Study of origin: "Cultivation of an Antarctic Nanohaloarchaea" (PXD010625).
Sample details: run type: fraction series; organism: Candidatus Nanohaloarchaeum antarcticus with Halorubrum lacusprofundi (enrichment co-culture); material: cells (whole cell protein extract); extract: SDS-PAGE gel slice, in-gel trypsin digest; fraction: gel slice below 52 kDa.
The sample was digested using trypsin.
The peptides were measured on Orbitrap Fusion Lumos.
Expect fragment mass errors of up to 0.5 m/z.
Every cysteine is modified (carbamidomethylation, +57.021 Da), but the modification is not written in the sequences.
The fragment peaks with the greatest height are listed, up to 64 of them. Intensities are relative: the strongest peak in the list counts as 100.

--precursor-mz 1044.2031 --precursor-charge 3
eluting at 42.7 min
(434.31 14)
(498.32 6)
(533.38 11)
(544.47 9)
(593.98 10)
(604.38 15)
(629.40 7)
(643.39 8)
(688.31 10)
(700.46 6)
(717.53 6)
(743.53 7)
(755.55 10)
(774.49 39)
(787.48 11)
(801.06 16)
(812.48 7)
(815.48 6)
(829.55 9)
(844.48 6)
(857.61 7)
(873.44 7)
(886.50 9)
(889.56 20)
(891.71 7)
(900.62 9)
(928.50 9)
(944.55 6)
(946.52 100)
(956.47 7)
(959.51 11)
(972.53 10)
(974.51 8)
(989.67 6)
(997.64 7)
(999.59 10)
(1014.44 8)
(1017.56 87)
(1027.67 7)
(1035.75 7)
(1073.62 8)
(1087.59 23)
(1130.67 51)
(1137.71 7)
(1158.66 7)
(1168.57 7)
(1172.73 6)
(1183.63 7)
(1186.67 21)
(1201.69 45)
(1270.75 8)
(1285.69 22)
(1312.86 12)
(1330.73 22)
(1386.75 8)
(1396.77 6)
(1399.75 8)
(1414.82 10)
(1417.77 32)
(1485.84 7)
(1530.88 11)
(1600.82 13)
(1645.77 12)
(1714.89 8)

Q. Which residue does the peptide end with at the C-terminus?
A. That is arginine (R).

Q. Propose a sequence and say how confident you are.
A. ITGKPEEGFQVVEADLSEALAGDGLAVATSR
Probability correct: 99%
Close rivals: -

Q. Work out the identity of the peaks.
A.
| m/z | ion |
|---|---|
| 434.31 | y_4 |
| 533.38 | y_5 |
| 544.47 | b_10^2 |
| 593.98 | b_11^2 |
| 604.38 | y_6 |
| 643.39 | b_12^2 |
| 717.53 | y_7 |
| 743.53 | b_14^2 |
| 755.55 | b_7 |
| 774.49 | y_8 |
| 801.06 | b_15^2 |
| 812.48 | b_8 |
| 857.61 | b_16^2 |
| 889.56 | y_9 |
| 928.50 | y_10-H2O |
| 946.52 | y_10 |
| 956.47 | b_18-H2O^2 |
| 959.51 | b_9 |
| 999.59 | y_11-H2O |
| 1017.56 | y_11 |
| 1087.59 | b_10 |
| 1130.67 | y_12 |
| 1158.66 | a_11 |
| 1168.57 | b_11-H2O |
| 1183.63 | y_13-H2O |
| 1186.67 | b_11 |
| 1201.69 | y_13 |
| 1285.69 | b_12 |
| 1330.73 | y_14 |
| 1386.75 | a_13 |
| 1396.77 | b_13-H2O |
| 1399.75 | y_15-H2O |
| 1414.82 | b_13 |
| 1417.77 | y_15 |
| 1485.84 | b_14 |
| 1530.88 | y_16 |
| 1600.82 | b_15 |
| 1645.77 | y_17 |

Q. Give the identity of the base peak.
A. The peak at m/z 946.52 is y_10: the last 10 residues (GDGLAVATSR), charge 1+.

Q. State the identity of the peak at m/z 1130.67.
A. The annotation at m/z 1130.67 is y_12, which stands for the last 12 residues (LAGDGLAVATSR), charge 1+.